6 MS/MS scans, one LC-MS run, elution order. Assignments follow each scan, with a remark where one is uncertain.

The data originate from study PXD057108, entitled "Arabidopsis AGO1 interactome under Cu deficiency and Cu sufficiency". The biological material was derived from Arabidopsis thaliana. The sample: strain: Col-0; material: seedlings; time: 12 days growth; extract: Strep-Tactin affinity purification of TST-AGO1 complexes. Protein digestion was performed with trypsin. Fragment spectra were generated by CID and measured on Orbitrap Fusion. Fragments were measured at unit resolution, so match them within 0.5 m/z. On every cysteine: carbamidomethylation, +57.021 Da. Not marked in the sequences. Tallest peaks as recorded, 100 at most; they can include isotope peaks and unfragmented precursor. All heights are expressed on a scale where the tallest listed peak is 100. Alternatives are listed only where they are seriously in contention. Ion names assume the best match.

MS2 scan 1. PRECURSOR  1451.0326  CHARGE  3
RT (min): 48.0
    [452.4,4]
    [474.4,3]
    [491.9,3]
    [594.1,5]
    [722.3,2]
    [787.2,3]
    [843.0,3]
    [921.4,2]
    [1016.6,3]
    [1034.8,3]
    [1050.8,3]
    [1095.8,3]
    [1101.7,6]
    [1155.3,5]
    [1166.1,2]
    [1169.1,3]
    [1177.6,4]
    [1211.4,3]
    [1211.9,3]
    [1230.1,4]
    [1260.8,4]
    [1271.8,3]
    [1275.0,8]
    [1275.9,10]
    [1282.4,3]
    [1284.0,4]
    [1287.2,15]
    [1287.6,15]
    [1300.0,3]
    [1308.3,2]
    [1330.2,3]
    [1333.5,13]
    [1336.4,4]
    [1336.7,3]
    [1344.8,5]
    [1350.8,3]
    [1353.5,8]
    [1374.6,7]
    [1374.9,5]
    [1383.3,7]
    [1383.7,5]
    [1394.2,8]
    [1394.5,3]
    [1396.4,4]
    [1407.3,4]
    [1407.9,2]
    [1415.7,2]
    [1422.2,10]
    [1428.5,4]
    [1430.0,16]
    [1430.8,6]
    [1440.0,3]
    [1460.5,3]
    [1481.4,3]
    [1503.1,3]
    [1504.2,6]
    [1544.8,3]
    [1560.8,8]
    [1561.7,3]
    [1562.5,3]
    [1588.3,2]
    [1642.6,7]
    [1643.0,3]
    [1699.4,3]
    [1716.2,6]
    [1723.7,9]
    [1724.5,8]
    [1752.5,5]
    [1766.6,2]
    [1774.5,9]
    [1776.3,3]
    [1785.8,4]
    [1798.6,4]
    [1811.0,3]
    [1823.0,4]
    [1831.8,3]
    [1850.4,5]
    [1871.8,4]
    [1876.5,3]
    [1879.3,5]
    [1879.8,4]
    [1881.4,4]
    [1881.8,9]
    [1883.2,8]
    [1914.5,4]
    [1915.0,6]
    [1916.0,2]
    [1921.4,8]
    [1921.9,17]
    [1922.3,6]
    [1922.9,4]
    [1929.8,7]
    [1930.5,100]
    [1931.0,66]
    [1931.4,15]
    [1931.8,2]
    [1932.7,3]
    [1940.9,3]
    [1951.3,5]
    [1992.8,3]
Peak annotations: y7 (722.3), y9 (921.4), y11 (1177.6), y33+++ (1287.2), y35-H2O+++ (1333.5), y24++ (1383.3), y13-H2O (1415.7), y14-NH3 (1544.8), y27++ (1560.8), y29++ (1723.7), y30++ (1774.5), b16 (1785.8), y32++ (1881.8), b33++ (1915.0), y33++ (1930.5)
Possible identities:
1. TM[+15.9949]SGVPTNTYYNLQAQQQLQLQHQ[+0.9840]QQQQQAQQAAGGYR (20%)
2. TM[+15.9949]SGVPTNTYYNLQAQQQLQLQ[+0.9840]HQQQQQQAQQAAGGYR (15%)
3. TM[+15.9949]SGVPTNTYYNLQAQQQ[+0.9840]LQLQHQQQQQQAQQAAGGYR (15%)
4. TM[+15.9949]SGVPTNTYYNLQAQQQLQ[+0.9840]LQHQQQQQQAQQAAGGYR (15%)
5. none of these (35%)
Localization is not certain.

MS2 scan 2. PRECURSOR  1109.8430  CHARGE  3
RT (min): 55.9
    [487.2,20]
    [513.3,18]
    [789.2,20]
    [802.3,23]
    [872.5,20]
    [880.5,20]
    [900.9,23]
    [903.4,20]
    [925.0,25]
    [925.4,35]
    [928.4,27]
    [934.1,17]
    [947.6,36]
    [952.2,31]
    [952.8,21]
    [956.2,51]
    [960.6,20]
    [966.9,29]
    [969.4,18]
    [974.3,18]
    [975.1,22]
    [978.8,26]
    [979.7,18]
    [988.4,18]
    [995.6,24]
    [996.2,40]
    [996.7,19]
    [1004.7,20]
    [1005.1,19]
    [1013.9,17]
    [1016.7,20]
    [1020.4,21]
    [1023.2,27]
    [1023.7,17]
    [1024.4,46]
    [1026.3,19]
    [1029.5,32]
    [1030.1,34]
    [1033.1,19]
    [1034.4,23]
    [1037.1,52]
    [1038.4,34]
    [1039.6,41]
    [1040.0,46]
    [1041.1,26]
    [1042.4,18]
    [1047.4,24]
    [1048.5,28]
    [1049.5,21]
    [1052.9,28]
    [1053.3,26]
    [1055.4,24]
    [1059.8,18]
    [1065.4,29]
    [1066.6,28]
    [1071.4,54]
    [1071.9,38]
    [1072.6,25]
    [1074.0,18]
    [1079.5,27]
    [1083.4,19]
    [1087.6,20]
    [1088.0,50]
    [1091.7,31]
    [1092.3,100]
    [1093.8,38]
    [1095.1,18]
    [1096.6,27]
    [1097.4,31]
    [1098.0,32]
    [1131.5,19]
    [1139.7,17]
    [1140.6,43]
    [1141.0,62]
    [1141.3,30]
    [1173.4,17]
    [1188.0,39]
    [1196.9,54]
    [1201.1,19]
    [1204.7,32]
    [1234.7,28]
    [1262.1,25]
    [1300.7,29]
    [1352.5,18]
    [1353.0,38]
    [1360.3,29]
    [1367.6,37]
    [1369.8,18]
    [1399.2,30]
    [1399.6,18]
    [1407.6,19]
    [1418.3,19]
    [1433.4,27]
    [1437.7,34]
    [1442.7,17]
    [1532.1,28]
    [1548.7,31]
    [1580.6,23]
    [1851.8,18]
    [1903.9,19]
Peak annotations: b5-H2O (513.3), b7-NH3 (789.2), y19++ (925.4), y20++ (974.3), b17++ (988.4), y21++ (1038.4), b9 (1047.4), b20++ (1074.0), y11 (1079.5), y23++ (1141.0), b23++ (1196.9), y24++ (1204.7)
Possible identities:
1. EAENSDCLQGFQVCHSLGGGTGSGM[+15.9949]GTLLISK picked at isotope +1 (75%)
2. none of these (25%)

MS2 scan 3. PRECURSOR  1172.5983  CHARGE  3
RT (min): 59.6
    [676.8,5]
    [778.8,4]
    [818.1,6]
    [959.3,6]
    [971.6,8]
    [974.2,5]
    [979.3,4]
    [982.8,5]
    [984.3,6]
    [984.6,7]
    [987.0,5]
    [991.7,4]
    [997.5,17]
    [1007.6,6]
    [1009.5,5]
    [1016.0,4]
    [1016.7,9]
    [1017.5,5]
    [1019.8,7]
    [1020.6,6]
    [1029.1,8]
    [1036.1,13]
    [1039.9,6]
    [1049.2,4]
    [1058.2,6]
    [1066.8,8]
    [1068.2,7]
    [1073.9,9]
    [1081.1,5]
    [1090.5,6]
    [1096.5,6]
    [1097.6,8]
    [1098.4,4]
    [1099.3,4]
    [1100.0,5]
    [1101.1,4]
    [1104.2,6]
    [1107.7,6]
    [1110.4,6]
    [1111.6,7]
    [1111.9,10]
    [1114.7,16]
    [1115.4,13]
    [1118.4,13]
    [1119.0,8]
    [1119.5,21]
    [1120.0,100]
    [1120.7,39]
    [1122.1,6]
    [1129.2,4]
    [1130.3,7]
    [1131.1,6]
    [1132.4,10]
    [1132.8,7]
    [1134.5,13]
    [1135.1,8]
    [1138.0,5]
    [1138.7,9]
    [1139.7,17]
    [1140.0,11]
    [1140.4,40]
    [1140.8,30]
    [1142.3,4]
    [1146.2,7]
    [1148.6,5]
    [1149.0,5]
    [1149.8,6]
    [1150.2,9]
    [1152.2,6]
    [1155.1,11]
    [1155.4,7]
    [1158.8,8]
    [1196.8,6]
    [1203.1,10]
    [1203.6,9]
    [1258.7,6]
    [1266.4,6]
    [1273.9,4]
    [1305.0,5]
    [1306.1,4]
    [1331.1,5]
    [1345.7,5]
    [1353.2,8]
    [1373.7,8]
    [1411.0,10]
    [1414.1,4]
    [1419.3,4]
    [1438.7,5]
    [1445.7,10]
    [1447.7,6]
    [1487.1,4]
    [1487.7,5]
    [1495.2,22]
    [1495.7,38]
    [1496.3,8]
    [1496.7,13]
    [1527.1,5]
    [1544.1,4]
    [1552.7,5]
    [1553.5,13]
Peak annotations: y27+++ (997.5), y19++ (1097.6), b11 (1111.6), y21++ (1203.1), y27++ (1495.7)
Possible identities:
1. LAIIDPTSGDQPLYNEDKTVAVTVNGEIYNHK picked at isotope +1 (60%)
2. LAIIDPTSGDQPLYNEDKTVAVTVN[+0.9840]GEIYNHK (5%)
3. none of these (35%)
The extra dalton could be deamidation or an isotope peak.

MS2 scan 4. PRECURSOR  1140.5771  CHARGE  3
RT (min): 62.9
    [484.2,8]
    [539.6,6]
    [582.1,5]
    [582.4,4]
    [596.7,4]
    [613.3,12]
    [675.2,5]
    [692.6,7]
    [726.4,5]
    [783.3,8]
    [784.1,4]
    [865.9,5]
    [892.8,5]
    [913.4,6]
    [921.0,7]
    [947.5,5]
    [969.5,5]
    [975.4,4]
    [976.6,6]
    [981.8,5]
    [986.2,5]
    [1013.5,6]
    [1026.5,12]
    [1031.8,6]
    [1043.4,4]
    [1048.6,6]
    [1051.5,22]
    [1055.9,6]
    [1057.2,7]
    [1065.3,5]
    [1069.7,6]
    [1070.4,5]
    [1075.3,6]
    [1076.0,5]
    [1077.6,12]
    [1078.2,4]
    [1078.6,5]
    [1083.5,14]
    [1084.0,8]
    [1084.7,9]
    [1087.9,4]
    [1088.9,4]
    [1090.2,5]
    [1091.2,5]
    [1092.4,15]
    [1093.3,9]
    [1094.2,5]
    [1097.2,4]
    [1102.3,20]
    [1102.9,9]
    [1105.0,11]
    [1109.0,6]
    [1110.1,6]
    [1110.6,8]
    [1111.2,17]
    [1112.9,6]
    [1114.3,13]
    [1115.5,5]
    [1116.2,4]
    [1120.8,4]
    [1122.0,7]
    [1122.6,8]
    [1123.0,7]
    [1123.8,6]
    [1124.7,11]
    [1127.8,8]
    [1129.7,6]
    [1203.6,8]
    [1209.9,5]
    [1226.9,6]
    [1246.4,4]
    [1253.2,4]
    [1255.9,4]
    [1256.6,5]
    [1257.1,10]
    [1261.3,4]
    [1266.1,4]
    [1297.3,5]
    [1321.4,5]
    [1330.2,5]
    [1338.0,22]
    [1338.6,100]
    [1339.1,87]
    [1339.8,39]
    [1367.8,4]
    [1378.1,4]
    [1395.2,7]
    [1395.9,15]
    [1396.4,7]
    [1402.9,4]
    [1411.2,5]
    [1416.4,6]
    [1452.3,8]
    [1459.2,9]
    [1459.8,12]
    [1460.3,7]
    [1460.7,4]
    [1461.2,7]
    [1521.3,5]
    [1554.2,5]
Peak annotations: b6-H2O or b12++ (613.3), y10 (1077.6), b22-H2O++ (1105.0), b11-H2O (1110.6), b22++ (1114.3), y26++ (1338.6), b14 (1395.9), y28++ (1459.2)
Possible identities:
1. TLSSLELPSSLPVASGQSVYPLDGGSSSENQRR picked at isotope +1 (40%)
2. TLSSLELPSSLPVASGQSVYPLDGGSSSEN[+0.9840]QRR (25%)
3. TLSSLELPSSLPVASGQ[+0.9840]SVYPLDGGSSSENQRR (15%)
4. TLSSLELPSSLPVASGQSVYPLDGGSSSENQ[+0.9840]RR (5%)
The extra dalton could be deamidation or an isotope peak.

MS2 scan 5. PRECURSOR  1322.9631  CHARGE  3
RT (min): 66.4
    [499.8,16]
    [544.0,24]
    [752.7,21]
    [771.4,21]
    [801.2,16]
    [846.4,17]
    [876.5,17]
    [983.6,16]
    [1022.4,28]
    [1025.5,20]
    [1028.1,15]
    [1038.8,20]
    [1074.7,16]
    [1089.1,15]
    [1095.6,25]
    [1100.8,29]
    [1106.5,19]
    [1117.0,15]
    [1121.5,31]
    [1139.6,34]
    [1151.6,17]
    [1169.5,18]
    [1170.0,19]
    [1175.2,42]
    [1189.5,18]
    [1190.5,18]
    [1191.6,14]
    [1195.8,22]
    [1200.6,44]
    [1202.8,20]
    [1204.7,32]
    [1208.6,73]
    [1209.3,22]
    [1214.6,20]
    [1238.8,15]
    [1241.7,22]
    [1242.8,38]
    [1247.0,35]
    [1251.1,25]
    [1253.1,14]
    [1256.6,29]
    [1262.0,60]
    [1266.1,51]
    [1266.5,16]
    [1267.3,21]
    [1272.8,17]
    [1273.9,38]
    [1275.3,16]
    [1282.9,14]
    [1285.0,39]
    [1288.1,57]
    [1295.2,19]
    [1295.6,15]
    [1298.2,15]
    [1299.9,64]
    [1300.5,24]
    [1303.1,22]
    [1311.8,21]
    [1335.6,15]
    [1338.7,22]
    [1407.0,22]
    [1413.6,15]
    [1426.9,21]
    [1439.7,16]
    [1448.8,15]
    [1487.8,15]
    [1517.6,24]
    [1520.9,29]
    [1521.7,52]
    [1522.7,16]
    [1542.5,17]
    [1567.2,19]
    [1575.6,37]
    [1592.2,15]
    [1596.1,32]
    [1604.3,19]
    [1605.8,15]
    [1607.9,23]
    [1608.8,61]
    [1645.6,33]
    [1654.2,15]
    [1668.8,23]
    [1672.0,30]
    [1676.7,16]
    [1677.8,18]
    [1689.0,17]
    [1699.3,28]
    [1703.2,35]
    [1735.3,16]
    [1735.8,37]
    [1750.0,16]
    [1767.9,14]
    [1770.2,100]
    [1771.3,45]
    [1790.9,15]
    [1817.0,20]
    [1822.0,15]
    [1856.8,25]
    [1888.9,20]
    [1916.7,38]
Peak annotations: b20-H2O++ (1121.5), b22-H2O++ (1214.6), y35+++ (1285.0), y12 (1335.6), y14 (1521.7), y14 iso1 (1522.7), y28++ (1575.6), y29++ (1604.3), y15 (1608.8), y30++ (1654.2), y31++ (1703.2), b32++ (1770.2)
Possible identities:
1. DAPMFVVGVNEHEYKSDLDIVSN[+0.9840]ASCTTNCLAPLAK (35%)
2. DAPMFVVGVN[+0.9840]EHEYKSDLDIVSNASCTTNCLAPLAK (30%)
3. DAPMFVVGVNEHEYKSDLDIVSNASCTTN[+0.9840]CLAPLAK (5%)
4. none of these (30%)
Localization is not certain.

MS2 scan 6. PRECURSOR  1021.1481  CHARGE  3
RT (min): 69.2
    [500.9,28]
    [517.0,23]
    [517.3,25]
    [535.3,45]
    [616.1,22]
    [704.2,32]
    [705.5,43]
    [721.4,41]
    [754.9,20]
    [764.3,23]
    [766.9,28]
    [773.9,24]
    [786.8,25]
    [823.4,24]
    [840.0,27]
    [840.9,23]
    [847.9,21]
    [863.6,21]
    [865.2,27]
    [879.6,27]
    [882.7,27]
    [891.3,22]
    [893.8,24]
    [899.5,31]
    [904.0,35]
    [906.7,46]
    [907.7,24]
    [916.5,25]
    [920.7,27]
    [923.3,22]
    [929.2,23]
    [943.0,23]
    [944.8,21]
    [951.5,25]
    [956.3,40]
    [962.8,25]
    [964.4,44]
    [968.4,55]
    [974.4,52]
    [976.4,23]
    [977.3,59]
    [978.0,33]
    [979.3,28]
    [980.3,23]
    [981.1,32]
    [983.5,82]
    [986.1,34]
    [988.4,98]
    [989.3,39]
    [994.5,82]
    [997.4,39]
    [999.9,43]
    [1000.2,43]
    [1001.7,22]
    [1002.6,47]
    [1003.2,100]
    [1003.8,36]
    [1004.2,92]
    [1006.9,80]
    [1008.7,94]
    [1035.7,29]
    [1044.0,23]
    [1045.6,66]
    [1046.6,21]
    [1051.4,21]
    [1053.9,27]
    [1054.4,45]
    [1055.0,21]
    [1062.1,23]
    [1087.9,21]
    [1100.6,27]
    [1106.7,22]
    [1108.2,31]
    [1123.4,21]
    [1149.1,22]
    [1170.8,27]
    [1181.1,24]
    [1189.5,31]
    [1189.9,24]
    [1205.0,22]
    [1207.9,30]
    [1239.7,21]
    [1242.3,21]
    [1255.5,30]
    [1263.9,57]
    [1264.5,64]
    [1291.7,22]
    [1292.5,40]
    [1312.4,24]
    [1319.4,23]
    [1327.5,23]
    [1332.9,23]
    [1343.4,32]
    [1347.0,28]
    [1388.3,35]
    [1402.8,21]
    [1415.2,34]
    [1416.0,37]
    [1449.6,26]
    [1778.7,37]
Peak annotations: y5-H2O (517.3), y5 (535.3), y7 (705.5), b17++ (840.0), y18++ (899.5), y19++ (964.4), b10 (974.4), y20++ (1044.0), b21++ (1053.9), y10 (1054.4), y21++ (1100.6), b24-H2O++ (1205.0), b25++ (1263.9), b26++ (1292.5)
Possible identities:
1. ISSVNAMSALCEATGADVTQVSYAVGTDSR picked at isotope +1 (75%)
2. none of these (25%)